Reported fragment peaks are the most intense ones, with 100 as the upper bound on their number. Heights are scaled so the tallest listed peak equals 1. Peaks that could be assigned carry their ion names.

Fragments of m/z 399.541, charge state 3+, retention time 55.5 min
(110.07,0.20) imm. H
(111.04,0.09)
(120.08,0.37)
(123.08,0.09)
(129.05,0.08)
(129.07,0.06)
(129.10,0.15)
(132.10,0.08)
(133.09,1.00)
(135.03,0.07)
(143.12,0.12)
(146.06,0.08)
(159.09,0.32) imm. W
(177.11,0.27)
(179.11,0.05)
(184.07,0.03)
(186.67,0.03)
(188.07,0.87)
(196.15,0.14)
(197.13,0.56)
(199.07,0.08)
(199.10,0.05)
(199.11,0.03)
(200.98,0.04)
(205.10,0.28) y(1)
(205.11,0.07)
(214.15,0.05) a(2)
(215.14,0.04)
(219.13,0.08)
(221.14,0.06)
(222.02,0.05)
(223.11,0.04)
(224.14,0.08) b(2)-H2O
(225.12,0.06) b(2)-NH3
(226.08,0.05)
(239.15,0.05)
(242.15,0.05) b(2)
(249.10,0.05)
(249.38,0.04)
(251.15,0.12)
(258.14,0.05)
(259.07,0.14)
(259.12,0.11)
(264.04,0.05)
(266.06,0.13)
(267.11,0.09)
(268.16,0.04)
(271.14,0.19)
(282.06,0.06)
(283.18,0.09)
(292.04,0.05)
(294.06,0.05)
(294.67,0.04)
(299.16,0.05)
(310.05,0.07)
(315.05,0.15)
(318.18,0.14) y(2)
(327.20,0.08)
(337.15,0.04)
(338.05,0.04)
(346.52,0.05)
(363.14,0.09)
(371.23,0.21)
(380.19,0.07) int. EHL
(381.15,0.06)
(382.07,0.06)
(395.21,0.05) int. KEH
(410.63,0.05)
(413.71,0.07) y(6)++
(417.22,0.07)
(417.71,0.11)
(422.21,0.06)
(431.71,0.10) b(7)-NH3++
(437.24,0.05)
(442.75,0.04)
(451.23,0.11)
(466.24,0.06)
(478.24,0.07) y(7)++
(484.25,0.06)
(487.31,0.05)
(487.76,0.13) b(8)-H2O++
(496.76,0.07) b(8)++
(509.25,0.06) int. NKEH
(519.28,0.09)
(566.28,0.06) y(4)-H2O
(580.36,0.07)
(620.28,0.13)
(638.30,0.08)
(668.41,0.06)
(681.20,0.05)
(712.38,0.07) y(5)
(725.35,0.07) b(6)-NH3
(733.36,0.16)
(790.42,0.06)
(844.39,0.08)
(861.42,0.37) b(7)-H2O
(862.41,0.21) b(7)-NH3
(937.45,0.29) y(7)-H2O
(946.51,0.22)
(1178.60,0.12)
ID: QLENKEHLW
Estimated confidence: very strong, 99%
Modifications: none
Calculated mass: 1195.5986 Da
Share of listed intensity explained: 25%
Backbone bonds with an ion: 5 of 8
Protein: Telomere-associated protein RIF1 (RIF1, Q5UIP0)
Taxon: Homo sapiens
Residues the ladder does not order: Q1-L2, K5-H7

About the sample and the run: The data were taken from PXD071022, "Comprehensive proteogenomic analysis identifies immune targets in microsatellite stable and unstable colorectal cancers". The sample under study is from Homo sapiens. The sample: material: primary tumor tissue (colon); clinical group: gastrointestinal stromal tumor; extract: HLA class I peptides (W6/32 immunoprecipitation). No digest: the peptides were measured without adding a protease. The peptides were measured on Orbitrap Ascend.